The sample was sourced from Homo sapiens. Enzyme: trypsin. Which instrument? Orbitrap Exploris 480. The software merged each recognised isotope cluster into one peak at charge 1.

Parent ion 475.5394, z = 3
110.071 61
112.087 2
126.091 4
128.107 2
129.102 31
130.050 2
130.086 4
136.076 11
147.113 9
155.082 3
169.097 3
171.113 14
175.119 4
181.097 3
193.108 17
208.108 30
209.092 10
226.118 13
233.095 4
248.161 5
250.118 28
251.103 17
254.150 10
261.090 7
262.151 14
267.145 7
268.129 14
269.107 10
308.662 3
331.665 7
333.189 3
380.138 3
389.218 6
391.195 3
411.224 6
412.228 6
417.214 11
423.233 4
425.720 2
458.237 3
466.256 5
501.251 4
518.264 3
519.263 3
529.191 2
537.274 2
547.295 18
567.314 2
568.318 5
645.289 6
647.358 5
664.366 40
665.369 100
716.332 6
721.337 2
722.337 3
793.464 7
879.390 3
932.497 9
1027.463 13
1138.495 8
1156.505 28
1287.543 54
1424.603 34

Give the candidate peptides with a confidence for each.
#1 HMEMYADRESR (prob. 99%)

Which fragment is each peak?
[(110.071, "imm. H"), (112.087, "imm. R-NH3"), (136.076, "imm. Y"), (175.119, "y1"), (262.151, "y2"), (269.107, "b2"), (331.665, "y5^2"), (380.138, "b3-H2O"), (391.195, "y3"), (529.191, "b4"), (547.295, "y4"), (645.289, "y5-NH3"), (716.332, "y6-NH3"), (879.390, "y7-NH3"), (1027.463, "y8"), (1138.495, "y9-H2O"), (1156.505, "y9"), (1287.543, "y10"), (1424.603, "p")]

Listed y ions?
y1, y2, y3, y4, y5, y8, y9 and y10.

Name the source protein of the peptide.
Acetyl-CoA carboxylase 1 (ACACA, Q13085), residues 2104 to 2114.